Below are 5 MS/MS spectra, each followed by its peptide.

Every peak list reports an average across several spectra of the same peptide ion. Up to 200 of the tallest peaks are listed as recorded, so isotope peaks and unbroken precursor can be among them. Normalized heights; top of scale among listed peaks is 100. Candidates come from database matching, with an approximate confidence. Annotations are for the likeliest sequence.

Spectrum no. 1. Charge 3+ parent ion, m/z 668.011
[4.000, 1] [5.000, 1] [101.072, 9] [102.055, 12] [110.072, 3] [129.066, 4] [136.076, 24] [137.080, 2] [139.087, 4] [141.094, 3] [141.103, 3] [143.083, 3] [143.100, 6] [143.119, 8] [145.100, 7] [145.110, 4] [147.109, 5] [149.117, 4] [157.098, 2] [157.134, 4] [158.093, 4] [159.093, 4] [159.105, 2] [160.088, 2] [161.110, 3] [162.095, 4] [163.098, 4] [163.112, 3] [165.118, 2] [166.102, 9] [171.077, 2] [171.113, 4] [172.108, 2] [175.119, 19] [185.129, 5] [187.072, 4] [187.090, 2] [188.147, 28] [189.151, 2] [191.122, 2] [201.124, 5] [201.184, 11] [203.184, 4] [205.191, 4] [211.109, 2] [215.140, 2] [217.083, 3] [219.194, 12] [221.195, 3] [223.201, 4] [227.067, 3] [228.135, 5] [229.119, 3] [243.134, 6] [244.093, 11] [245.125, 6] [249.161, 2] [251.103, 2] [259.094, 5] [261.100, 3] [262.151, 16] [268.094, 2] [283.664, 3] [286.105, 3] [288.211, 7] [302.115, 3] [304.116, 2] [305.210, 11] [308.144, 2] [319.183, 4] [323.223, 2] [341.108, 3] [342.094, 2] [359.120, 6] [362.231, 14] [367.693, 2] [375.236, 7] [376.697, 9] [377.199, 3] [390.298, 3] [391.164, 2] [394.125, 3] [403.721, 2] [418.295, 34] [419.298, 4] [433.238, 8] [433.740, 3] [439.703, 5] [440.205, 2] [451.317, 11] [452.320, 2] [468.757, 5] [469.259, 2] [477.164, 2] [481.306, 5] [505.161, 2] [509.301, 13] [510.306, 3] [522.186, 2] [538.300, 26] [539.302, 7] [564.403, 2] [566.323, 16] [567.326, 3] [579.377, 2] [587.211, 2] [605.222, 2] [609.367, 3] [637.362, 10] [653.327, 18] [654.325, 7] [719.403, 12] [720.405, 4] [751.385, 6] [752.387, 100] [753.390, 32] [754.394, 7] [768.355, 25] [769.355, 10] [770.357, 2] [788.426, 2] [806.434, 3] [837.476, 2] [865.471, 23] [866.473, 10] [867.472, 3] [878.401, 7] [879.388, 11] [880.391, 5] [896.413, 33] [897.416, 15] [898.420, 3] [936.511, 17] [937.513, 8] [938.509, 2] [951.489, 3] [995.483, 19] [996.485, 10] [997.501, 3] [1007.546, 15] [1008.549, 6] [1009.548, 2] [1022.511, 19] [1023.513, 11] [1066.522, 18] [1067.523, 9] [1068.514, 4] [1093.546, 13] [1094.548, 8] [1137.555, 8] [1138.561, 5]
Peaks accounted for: 101.072 [Q immonium], 129.066 [int(GA)], 136.076 [Y immonium], 137.080 [Y immonium iso1], 143.083 [int(AA)], 143.119 [int(AV-CO)], 157.134 [int(LA-CO)], 158.093 [y1-NH3], 171.113 [int(AV)], 175.119 [y1], 185.129 [int(LA)], 187.072 [int(AD)], 201.124 [int(IS)], 228.135 [int(VQ)], 229.119 [int(DL)], 244.093 [int(QD)], 245.125 [y2-NH3], 262.151 [y2], 305.210 [whole tag], 359.120 [int(QDD)], 362.231 [b1], 375.236 [y3], 391.164 [int(FGAD)], 394.125 [int(DDY)], 439.703 [y7-H2O 2+], 440.205 [y7-H2O 2+ iso1], 481.306 [a2], 509.301 [b2], 510.306 [b2 iso1], 522.186 [int(QDDY)], 538.300 [y4], 539.302 [y4 iso1], 566.323 [b3], 567.326 [b3 iso1], 609.367 [a4], 637.362 [b4], 653.327 [y5], 654.325 [y5 iso1], 752.387 [b5], 753.390 [b5 iso1], 754.394 [b5 iso2], 768.355 [y6], 769.355 [y6 iso1], 770.357 [y6 iso2], 837.476 [a6], 865.471 [b6], 866.473 [b6 iso1], 867.472 [b6 iso2], 878.401 [y7-H2O], 879.388 [y7-NH3], 880.391 [y7-NH3 iso1], 896.413 [y7], 897.416 [y7 iso1], 898.420 [y7 iso2], 936.511 [b7], 937.513 [b7 iso1], 938.509 [b7 iso2], 995.483 [y8], 996.485 [y8 iso1], 997.501 [y8 iso2], 1007.546 [b8], 1008.549 [b8 iso1], 1009.548 [b8 iso2], 1066.522 [y9], 1067.523 [y9 iso1], 1068.514 [y9 iso2], 1137.555 [y10], 1138.561 [y10 iso1]
Likeliest peptide: (+304.21)-GFGADLAAVQDDYISR
Estimated probability: 99%
Other candidates: none
Molecular formula: C81[13C]7H136N23[15N]O29 | Calculated mass: 2001.0110 Da | Backbone bonds with an ion: 15 of 15 | Protein: Cardiolipin synthase A (clsA, P0A6H8)

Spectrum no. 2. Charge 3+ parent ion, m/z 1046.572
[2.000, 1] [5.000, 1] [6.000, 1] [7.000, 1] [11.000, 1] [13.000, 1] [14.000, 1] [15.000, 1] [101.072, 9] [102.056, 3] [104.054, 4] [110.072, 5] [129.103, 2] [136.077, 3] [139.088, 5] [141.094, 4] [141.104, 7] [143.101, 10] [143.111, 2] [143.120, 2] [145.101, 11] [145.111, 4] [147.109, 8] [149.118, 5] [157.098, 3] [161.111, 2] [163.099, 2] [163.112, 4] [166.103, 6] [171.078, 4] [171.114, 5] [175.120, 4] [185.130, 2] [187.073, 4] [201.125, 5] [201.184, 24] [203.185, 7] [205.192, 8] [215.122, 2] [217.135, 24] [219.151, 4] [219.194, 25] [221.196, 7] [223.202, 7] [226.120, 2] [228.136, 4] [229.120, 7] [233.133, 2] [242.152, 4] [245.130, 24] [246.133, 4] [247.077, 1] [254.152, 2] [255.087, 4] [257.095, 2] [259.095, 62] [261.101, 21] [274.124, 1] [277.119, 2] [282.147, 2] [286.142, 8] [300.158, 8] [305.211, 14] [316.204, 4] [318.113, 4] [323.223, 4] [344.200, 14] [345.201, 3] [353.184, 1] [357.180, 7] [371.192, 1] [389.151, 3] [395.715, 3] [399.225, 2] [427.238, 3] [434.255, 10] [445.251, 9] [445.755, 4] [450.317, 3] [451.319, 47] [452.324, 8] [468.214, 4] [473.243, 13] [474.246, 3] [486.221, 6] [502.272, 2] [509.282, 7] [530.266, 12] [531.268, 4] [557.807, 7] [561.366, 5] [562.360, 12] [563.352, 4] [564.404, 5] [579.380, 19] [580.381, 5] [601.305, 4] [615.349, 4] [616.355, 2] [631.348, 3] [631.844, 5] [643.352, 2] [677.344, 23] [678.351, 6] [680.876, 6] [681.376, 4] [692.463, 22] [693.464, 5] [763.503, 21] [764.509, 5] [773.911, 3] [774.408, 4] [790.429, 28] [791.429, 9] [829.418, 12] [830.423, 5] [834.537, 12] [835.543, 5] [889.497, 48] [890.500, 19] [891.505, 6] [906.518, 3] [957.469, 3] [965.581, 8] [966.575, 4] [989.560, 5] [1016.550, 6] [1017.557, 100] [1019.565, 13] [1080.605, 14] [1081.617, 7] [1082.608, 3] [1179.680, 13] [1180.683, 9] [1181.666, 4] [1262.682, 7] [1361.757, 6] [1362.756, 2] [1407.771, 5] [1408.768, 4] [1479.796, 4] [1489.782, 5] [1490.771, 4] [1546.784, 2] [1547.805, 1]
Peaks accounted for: 101.072 [Q immonium], 102.056 [E immonium], 104.054 [M immonium], 242.152 [int(GLA)], 274.124 [int(MAA)], 282.147 [int(EGL-H2O)], 286.142 [int(VEG)], 300.158 [int(EGL)], 305.211 [whole tag], 318.113 [int(DMA)], 344.200 [int(PFV)], 345.201 [int(PFV) iso1], 357.180 [int(QDL)], 371.192 [int(EGLA)], 389.151 [int(DMAA)], 399.225 [int(VEGL)], 434.255 [b1], 451.319 [y1], 452.324 [y1 iso1], 473.243 [int(PFVE)], 474.246 [int(PFVE) iso1], 530.266 [int(PFVEG)], 531.268 [int(PFVEG) iso1], 561.366 [y2-H2O], 579.380 [y2], 580.381 [y2 iso1], 643.352 [int(PFVEGL)], 677.344 [b3], 678.351 [b3 iso1], 692.463 [y3], 693.464 [y3 iso1], 763.503 [y4], 764.509 [y4 iso1], 790.429 [b4], 791.429 [b4 iso1], 834.537 [y5], 835.543 [y5 iso1], 889.497 [b5], 890.500 [b5 iso1], 891.505 [b5 iso2], 965.581 [y6], 966.575 [y6 iso1], 989.560 [a6], 1017.557 [b6], 1080.605 [y7], 1081.617 [y7 iso1], 1082.608 [y7 iso2], 1179.680 [y8], 1180.683 [y8 iso1], 1489.782 [b10], 1490.771 [b10 iso1]
Likeliest peptide: (+304.21)-EQDLVQPFVEGLADIVDMAAIQK(+304.21)
Estimated probability: 99%
Other candidates: none
Molecular formula: C126[13C]14H229N33[15N]2O43S | Calculated mass: 3136.6940 Da | Backbone bonds with an ion: 14 of 22 | Protein: Phosphoglucomutase (pgm, P36938)

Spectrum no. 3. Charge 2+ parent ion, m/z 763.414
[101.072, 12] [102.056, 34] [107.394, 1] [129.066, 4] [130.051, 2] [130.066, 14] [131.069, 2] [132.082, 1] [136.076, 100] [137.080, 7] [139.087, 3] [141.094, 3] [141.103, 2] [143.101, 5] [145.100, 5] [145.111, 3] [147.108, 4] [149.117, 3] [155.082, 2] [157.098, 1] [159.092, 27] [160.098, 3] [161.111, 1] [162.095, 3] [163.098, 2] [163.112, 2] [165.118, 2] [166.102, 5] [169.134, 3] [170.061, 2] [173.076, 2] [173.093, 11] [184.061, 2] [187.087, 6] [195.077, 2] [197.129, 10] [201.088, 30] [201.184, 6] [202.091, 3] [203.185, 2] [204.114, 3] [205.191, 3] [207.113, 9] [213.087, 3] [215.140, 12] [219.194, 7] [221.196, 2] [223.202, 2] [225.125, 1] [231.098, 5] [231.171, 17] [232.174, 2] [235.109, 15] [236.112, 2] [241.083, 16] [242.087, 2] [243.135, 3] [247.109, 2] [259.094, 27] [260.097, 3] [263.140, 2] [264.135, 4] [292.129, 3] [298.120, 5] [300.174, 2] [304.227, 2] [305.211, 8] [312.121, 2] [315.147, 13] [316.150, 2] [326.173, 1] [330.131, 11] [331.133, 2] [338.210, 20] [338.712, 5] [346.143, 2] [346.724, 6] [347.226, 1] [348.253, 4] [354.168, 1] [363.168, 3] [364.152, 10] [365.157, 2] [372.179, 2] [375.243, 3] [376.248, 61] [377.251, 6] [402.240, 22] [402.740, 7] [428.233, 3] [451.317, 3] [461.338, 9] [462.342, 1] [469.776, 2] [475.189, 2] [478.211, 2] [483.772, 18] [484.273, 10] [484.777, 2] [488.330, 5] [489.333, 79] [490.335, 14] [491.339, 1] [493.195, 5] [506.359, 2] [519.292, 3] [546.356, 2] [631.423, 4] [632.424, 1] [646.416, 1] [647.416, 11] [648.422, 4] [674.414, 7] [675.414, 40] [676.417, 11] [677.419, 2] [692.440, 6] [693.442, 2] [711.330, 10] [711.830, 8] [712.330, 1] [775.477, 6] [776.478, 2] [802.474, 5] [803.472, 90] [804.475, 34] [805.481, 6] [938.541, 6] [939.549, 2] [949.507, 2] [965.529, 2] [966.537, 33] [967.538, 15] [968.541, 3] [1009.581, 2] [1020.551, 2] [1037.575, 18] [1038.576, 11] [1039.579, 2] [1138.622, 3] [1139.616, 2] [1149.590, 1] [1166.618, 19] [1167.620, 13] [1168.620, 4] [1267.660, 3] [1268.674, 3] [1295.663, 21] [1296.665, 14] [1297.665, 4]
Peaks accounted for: 101.072 [Q immonium], 102.056 [E immonium], 136.076 [Y immonium], 137.080 [Y immonium iso1], 159.092 [W immonium], 160.098 [W immonium iso1], 173.093 [int(AE-CO)], 201.088 [int(AE)], 202.091 [int(AE) iso1], 207.113 [int(YA-CO)], 215.140 [int(EI-CO)], 225.125 [int(EI-H2O)], 231.098 [int(EE-CO)], 231.171 [y2], 232.174 [y2 iso1], 235.109 [int(YA)], 236.112 [int(YA) iso1], 241.083 [int(EE-H2O)], 242.087 [int(EE-H2O) iso1], 243.135 [int(EI)], 259.094 [int(EE)], 260.097 [int(EE) iso1], 264.135 [int(QY-CO)], 292.129 [int(QY)], 300.174 [int(LW)], 305.211 [whole tag], 312.121 [int(AEE-H2O)], 315.147 [int(WQ)], 316.150 [int(WQ) iso1], 330.131 [int(AEE)], 331.133 [int(AEE) iso1], 346.143 [int(YAE-H2O)], 348.253 [a1], 354.168 [int(EEI-H2O)], 363.168 [int(QYA)], 364.152 [int(YAE)], 365.157 [int(YAE) iso1], 372.179 [int(EEI)], 376.248 [b1], 377.251 [b1 iso1], 428.233 [int(LWQ)], 461.338 [a2], 462.342 [a2 iso1], 478.211 [int(WQY)], 489.333 [b2], 490.335 [b2 iso1], 491.339 [b2 iso2], 493.195 [int(YAEE)], 647.416 [a3], 648.422 [a3 iso1], 675.414 [b3], 676.417 [b3 iso1], 677.419 [b3 iso2], 775.477 [a4], 776.478 [a4 iso1], 803.472 [b4], 804.475 [b4 iso1], 805.481 [b4 iso2], 938.541 [a5], 939.549 [a5 iso1], 949.507 [b5-NH3], 966.537 [b5], 967.538 [b5 iso1], 968.541 [b5 iso2], 1009.581 [a6], 1020.551 [b6-NH3], 1037.575 [b6], 1038.576 [b6 iso1], 1039.579 [b6 iso2], 1138.622 [a7], 1139.616 [a7 iso1], 1149.590 [b7-NH3], 1166.618 [b7], 1167.620 [b7 iso1], 1168.620 [b7 iso2], 1267.660 [a8], 1268.674 [a8 iso1], 1295.663 [b8], 1296.665 [b8 iso1], 1297.665 [b8 iso2]
Likeliest peptide: (+304.21)-ALWQYAEEIV
Estimated probability: 99%
Other candidates: none
Molecular formula: C65[13C]7H108N15[15N]O20 | Calculated mass: 1524.8131 Da | Backbone bonds with an ion: 8 of 9 | Protein: Exodeoxyribonuclease I (sbcB, P04995)

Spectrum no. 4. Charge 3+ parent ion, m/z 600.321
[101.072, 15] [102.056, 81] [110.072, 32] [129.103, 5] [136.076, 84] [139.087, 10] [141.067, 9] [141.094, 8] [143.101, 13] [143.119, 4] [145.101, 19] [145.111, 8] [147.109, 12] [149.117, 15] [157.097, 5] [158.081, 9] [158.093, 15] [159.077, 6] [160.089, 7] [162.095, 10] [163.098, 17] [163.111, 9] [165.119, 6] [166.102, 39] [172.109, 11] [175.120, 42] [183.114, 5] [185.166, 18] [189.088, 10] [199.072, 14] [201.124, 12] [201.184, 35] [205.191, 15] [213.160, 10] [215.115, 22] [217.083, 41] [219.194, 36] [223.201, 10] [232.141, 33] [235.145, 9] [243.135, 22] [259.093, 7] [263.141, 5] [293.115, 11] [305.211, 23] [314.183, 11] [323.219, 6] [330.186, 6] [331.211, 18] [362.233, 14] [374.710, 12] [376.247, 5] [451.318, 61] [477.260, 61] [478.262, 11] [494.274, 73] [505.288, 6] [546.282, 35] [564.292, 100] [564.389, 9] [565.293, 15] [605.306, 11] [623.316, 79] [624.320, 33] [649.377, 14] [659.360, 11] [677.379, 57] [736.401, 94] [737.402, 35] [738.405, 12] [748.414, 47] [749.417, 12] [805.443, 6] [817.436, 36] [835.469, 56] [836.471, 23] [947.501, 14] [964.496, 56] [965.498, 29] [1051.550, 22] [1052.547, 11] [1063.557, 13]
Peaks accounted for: 102.056 [E immonium], 129.103 [int(VG-CO)], 136.076 [Y immonium], 141.067 [int(AS-H2O)], 157.097 [int(VG)], 158.093 [y1-NH3], 159.077 [int(AS)], 175.120 [y1], 183.114 [int(SL-H2O)], 185.166 [int(VI-CO)], 189.088 [int(SE-CO)], 199.072 [int(SE-H2O)], 201.124 [int(SL)], 213.160 [int(VI)], 215.115 [y2-NH3], 217.083 [int(SE)], 232.141 [y2], 235.145 [int(YV-CO)], 243.135 [int(IE)], 263.141 [int(YV)], 293.115 [int(EY)], 305.211 [whole tag], 314.183 [y3-NH3], 331.211 [y3], 362.233 [b1], 477.260 [b2], 478.262 [b2 iso1], 494.274 [y4], 546.282 [b3-H2O], 564.292 [b3], 565.293 [b3 iso1], 605.306 [y5-H2O], 623.316 [y5], 624.320 [y5 iso1], 649.377 [a4], 659.360 [b4-H2O], 677.379 [b4], 736.401 [y6], 737.402 [y6 iso1], 738.405 [y6 iso2], 748.414 [b5], 749.417 [b5 iso1], 817.436 [b6-H2O], 947.501 [y8-NH3], 964.496 [b7], 965.498 [b7 iso1], 1051.550 [y9], 1052.547 [y9 iso1], 1063.557 [b8]
Likeliest peptide: (+304.21)-GDSLASEVIEYVGR
Estimated probability: 99%
Other candidates: none
Molecular formula: C71[13C]7H127N20[15N]O27 | Calculated mass: 1797.9415 Da | Backbone bonds with an ion: 12 of 13 | Protein: DNA-binding transcriptional dual regulator NagC (nagC, P0AF20)

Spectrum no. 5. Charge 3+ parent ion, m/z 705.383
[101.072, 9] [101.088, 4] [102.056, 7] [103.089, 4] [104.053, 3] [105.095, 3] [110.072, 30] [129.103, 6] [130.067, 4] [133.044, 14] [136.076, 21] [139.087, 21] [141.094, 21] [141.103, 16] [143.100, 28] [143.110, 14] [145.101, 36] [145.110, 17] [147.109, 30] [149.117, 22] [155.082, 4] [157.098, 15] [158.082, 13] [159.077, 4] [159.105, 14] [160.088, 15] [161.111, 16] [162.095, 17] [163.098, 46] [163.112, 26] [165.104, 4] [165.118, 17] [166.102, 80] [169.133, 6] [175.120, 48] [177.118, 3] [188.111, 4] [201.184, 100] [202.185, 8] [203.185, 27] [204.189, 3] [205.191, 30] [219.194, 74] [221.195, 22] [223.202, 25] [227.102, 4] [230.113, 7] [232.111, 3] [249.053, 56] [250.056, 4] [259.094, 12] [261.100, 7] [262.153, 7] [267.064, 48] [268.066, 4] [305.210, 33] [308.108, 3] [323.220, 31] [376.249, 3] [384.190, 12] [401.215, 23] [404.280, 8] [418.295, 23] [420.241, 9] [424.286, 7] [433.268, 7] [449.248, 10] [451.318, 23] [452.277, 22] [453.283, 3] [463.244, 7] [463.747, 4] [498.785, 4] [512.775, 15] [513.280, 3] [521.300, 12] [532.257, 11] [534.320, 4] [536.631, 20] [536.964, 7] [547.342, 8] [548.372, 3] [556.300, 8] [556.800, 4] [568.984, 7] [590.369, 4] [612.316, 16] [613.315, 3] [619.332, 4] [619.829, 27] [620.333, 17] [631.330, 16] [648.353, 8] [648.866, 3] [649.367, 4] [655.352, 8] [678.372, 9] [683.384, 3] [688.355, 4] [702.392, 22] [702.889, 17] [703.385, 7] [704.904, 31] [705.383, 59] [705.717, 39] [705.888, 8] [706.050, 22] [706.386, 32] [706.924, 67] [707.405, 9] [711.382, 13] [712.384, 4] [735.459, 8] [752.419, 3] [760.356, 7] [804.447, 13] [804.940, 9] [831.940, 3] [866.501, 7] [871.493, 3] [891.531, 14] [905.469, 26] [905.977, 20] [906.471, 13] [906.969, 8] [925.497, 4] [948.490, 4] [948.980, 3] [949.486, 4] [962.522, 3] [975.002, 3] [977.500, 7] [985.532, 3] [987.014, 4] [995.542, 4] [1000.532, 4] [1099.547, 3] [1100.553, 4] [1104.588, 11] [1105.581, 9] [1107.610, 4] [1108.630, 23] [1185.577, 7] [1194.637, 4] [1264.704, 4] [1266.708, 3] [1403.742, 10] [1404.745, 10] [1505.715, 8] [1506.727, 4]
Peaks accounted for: 102.056 [E immonium], 104.053 [M immonium], 133.044 [C(cam) immonium], 175.120 [y1], 305.210 [whole tag], 384.190 [y3-NH3], 401.215 [y3], 424.286 [a1], 452.277 [b1], 453.283 [b1 iso1], 532.257 [y4], 612.316 [b2], 613.315 [b2 iso1], 631.330 [y5], 683.384 [a3], 702.392 [y9 2+], 702.889 [y9 2+ iso1], 703.385 [y9 2+ iso2], 705.383 [parent 3+], 705.717 [parent 3+ iso1], 706.050 [parent 3+ iso2], 706.386 [parent 3+ iso3], 711.382 [b3], 712.384 [b3 iso1], 760.356 [y6], 831.940 [y11 2+], 905.469 [b5-NH3], 906.471 [b5-NH3 iso1], 1403.742 [y9], 1404.745 [y9 iso1]
Likeliest peptide: (+304.21)-FC(+57.02)VPNK(+304.21)EVMPER
Estimated probability: 90%
Other candidates: none
Molecular formula: C79[13C]14H152N24[15N]2O25S2 | Calculated mass: 2113.1274 Da | Backbone bonds with an ion: 8 of 11 | Protein: S-ribosylhomocysteine lyase (luxS, P45578)

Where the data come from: Origin (species): Escherichia coli. Fragmentation used: HCD.